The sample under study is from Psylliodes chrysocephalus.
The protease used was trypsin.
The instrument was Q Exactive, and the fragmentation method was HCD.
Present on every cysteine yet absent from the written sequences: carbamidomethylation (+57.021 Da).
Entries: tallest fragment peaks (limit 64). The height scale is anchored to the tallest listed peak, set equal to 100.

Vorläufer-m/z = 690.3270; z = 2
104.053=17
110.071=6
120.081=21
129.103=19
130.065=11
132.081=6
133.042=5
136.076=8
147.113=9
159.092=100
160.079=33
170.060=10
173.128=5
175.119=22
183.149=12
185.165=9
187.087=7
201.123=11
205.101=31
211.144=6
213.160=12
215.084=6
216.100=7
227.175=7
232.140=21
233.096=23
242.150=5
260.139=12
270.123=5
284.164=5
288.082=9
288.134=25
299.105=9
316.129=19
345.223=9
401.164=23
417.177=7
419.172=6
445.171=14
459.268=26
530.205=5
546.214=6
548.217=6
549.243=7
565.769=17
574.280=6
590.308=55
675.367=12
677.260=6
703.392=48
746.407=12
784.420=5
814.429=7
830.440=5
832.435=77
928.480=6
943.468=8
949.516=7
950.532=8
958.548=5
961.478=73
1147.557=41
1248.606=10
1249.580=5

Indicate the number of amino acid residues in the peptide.
The peptide has 11 residues.

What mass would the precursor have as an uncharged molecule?
The expression (m/z − 1.00728) × 2 evaluates to 1378.639 Da.

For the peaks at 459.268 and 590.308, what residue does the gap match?
Difference 131.040, in line with methionine (M) (residue mass 131.040).

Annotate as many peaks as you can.
175.12 y1 +R
232.14 y2 +G
345.22 y3 +L
459.27 y4 +N
590.31 y5 +M
703.39 y6 +I
832.44 y7 +E
961.48 y8 +E
1147.56 y9 +W
574.28 y9(2+)
1248.61 y10 +T
233.10 b2 +MT
419.17 b3 +W
548.22 b4 +E
677.26 b5 +E
814.43 y7-H2O
943.47 y8-H2O
565.77 y9-NH3(2+)
215.08 b2-H2O
401.16 b3-H2O
530.21 b4-H2O
205.10 a2
260.14 internal TW-CO
270.12 internal TW-H2O
288.13 internal TW
316.13 internal WE
417.18 internal TWE
445.17 internal WEE
104.05 immonium M
159.09 immonium W

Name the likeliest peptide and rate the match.
MTWEEIMNLGR (prob. 0.99)

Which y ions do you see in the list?
y1, y2, y3, y4, y5, y6, y7, y8, y9 and y10.

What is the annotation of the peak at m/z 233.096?
Peak at m/z 233.096, assigned b2: the first 2 residues (MT), charge 1+.